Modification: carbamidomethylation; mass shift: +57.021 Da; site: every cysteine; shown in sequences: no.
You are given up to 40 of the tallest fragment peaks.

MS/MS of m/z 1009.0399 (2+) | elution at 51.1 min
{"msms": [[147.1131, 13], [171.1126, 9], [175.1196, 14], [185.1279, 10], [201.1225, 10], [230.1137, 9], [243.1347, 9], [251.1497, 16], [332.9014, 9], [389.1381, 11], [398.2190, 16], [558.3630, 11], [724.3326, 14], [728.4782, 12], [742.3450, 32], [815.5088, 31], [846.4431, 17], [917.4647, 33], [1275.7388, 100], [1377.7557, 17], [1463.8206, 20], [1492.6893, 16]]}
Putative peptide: KYDFSTPYTVSGIQALVK
Certainty: 90%
Mods: none | Calculated monoisotopic mass: 2016.0568 Da | Precursor error: +4.2 ppm | Matched intensity: 61% | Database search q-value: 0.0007
Ions assigned:
147.1131  y_1
558.3630  y_5
728.4782  y_7
815.5088  y_8
1275.7388  y_12
1463.8206  y_14
742.3450  b_6
724.3326  b_6-H2O
171.1126  int(GI)
185.1279  int(AL)
201.1225  int(TV)

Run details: The proteins underwent trypsin digestion. The instrument in this experiment was Q Exactive HF; ions were fragmented by HCD.